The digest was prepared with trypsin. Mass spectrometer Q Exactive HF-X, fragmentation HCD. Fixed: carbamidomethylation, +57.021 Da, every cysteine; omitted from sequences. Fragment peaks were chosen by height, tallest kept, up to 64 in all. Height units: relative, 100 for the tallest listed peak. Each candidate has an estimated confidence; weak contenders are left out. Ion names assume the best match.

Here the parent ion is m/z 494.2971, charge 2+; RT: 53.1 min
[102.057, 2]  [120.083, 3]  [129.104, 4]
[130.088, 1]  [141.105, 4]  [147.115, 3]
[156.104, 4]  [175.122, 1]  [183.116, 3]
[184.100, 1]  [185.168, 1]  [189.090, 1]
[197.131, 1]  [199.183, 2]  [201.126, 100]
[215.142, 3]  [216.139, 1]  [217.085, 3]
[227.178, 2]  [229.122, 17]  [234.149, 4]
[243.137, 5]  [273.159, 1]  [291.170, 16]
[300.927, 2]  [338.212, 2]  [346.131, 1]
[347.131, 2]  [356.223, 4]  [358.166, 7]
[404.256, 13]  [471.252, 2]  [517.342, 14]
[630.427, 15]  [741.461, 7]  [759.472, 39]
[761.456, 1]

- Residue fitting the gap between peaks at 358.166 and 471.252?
  The residue mass of leucine or isoleucine (L/I) is 113.084, which matches the gap of 113.086.

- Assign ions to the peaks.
  y1 = 147.12, y2 = 234.15, y3 = 291.17, y4 = 404.26, y5 = 517.34, y6 = 630.43, y7 = 759.47, b2 = 229.12, b3 = 358.17, b4 = 471.25, y1-H2O = 129.10, y1-NH3 = 130.09, y2-H2O = 216.14, y3-H2O = 273.16, y7-H2O = 741.46, a2 = 201.13, IL-CO internal = 199.18, IE-CO internal = 215.14, IL internal = 227.18, IE internal = 243.14, IEI-H2O internal = 338.21, IEI internal = 356.22, E immonium = 102.06

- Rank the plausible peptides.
  DIEILLGSK, almost certain

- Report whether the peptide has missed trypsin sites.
  No site was missed.